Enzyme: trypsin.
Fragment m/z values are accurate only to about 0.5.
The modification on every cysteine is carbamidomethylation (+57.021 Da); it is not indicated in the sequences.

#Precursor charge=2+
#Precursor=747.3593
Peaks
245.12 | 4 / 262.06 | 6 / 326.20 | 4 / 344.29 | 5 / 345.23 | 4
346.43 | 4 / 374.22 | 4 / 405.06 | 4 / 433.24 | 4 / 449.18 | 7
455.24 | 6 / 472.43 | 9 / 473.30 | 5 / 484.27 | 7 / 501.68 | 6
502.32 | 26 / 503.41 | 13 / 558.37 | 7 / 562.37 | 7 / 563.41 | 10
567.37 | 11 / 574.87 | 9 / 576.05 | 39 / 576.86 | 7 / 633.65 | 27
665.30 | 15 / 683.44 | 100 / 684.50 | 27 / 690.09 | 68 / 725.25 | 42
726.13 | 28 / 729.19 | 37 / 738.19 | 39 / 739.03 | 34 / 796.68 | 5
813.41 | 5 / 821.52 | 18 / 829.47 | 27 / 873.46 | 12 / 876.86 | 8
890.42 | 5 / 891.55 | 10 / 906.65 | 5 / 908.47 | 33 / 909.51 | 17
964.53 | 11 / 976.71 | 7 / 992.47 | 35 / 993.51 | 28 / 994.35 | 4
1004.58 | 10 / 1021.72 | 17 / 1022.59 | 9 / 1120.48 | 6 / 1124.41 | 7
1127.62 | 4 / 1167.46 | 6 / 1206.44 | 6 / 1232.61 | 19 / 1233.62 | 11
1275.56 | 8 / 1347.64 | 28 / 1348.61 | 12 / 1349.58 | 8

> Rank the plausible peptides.
DLDELSRYPE(me)DK (0.90)

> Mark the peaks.
| m/z | ion |
|---|---|
| 690.09 | y11^2 |
| 576.05 | y9^2 |
| 738.19 | precursor-18^2 |
| 992.47 | b8 |
| 908.47 | y7 |
| 1347.64 | b11 |
| 829.47 | b7 |
| 633.65 | y10^2 |
| 502.32 | y4 |
| 1232.61 | b10 |
| 821.52 | y6 |
| 1021.72 | y8 |
| 909.51 | y7 iso1 |
| 665.30 | y5 |
| 1348.61 | b11 iso1 |
| 1233.62 | b10 iso1 |
| 964.53 | a8 |
| 1004.58 | y8-17 |
| 891.55 | y7-17 |
| 1022.59 | y8 iso1 |
| 558.37 | a5 |
| 484.27 | y4-18 |
| 455.24 | b4-18 |
| 262.06 | y2 |
| 344.29 | b3 |
| 890.42 | y7-18 |
| 245.12 | y2-17 |
| 326.20 | b3-18 |